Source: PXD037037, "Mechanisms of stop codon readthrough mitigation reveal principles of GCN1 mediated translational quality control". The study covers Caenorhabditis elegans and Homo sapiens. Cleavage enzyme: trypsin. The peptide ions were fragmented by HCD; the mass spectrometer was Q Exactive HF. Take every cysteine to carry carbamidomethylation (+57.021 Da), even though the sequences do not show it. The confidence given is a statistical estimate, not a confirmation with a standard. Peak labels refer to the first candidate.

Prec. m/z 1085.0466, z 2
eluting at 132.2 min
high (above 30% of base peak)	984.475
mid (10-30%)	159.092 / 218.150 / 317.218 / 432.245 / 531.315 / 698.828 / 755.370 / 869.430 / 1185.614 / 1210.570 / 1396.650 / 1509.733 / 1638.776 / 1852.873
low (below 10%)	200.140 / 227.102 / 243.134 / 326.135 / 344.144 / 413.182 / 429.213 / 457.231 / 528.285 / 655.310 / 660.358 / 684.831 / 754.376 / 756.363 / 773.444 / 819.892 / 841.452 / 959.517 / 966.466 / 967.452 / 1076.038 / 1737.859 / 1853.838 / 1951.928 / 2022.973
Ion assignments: imm W 159.092, y2-H2O 200.140, y2 218.150, internal PE 227.102, internal LE 243.134, y3 317.218, internal EVD-H2O 326.135, internal EVD 344.144, internal PEW 413.182, internal EWL 429.213, y4 432.245, internal LEVD 457.231, internal WLEV 528.285, y5 531.315, internal PEWLE 655.310, y6 660.358, b11(2+) 698.828, internal PEWLEV 754.376, b12(2+) 755.370, b6 756.363, y7 773.444, b13(2+) 819.892, b14(2+) 869.430, y8 959.517, b8-H2O 966.466, b8-NH3 967.452, b8 984.475, precursor-H2O(2+) 1076.038, y10 1185.614, b10 1210.570, b11 1396.650, b12 1509.733, b13 1638.776, b14 1737.859, b15 1852.873, b16 1951.928, b17 2022.973
Call: ERLENNIDPEWLEVDVAK
Confidence: firm, 98%
Alternatives: none
Intensity explained: 96%; Bonds covered: 10 of 17; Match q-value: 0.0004; Precursor neutral mass: 2168.079 Da